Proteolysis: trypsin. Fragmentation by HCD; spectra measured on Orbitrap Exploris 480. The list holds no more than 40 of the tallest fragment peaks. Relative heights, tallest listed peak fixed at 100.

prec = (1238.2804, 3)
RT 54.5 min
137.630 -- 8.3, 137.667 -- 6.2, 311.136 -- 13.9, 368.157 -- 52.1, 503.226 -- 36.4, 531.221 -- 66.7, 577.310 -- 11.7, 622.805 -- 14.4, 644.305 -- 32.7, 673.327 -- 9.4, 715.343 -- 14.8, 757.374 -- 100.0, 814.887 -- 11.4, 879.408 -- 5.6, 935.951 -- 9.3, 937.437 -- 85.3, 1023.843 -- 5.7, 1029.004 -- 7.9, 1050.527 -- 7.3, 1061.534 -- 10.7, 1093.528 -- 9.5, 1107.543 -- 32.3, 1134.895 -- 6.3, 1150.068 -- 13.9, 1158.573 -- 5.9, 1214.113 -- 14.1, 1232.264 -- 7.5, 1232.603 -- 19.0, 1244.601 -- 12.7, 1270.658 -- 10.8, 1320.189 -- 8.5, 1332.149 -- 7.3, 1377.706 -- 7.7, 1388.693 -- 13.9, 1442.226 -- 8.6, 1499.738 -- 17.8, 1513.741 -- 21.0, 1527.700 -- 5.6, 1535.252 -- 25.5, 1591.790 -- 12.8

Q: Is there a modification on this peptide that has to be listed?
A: Yes; cyclisation to pyroglutamate on the N-terminus.

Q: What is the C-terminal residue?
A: Arginine (R).

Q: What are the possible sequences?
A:
1. (-17.03)-QQAGYLADEDVLKIESVLEDPATHGIPSWMFNR [99%]

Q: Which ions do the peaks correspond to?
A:
| m/z | ion |
|---|---|
| 311.136 | b3+ |
| 368.157 | b4+ |
| 503.226 | a5+ |
| 531.221 | b5+ |
| 577.310 | PATHGI internal |
| 622.805 | y10++ |
| 644.305 | b6+ |
| 673.327 | y11++ |
| 715.343 | b7+ |
| 757.374 | y13++ |
| 814.887 | y14++ |
| 879.408 | y15++ |
| 935.951 | y16++ |
| 937.437 | y7+ |
| 1029.004 | y18++ |
| 1050.527 | y8+ |
| 1093.528 | y19++ |
| 1107.543 | y9+ |
| 1134.895 | y30+++ |
| 1150.068 | y20++ |
| 1158.573 | y31+++ |
| 1214.113 | y21++ |
| 1232.264 | prec-H2O+++ |
| 1232.603 | prec-NH3+++ |
| 1244.601 | y10+ |
| 1270.658 | y22++ |
| 1320.189 | y23++ |
| 1332.149 | b25++ |
| 1377.706 | y24++ |
| 1388.693 | b26++ |
| 1442.226 | y25++ |
| 1499.738 | y26++ |
| 1513.741 | y13+ |
| 1535.252 | y27++ |
| 1591.790 | y28++ |